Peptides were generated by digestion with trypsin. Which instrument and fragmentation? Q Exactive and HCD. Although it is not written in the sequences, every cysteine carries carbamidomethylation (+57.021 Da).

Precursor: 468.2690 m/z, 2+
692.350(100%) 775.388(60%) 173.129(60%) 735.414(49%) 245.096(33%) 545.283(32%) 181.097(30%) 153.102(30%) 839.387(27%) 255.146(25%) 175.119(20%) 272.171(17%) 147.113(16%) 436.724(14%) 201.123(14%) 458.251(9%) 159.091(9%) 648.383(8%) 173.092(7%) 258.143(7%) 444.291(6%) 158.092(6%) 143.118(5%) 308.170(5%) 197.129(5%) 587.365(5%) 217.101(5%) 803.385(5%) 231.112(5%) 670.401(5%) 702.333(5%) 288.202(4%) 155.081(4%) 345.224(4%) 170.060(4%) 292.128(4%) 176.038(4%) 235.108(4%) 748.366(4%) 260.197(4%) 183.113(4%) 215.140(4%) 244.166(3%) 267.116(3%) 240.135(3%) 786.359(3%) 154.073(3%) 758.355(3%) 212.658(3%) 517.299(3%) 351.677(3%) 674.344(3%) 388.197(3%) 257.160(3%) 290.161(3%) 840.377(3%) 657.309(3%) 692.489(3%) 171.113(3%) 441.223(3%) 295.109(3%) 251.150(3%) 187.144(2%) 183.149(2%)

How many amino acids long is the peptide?
9 residues.

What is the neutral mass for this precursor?
Computed: 934.523 Da. Method: (m/z − 1.00728) × 2.

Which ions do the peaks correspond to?
175.12 y1 +R, 288.20 y2 +L, 345.22 y3 +G, 444.29 y4 +V, 648.38 y6 +GF, 735.41 y7 +S, 201.12 b2 +SI, 158.09 y1-NH3, 183.11 b2-H2O, 173.13 a2, 240.14 internal ISG-H2O, 258.14 internal ISG, 292.13 internal SGF

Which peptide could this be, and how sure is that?
SISGFVGLR
Confidence: 99%
Lower-ranked matches: none close
Apparently also in the isolation window: GIHYWEVELQK (3+), giving 147.11 y1, 171.11 b2, 308.17 b3, 517.30 y4, 657.31 b5, 786.36 b6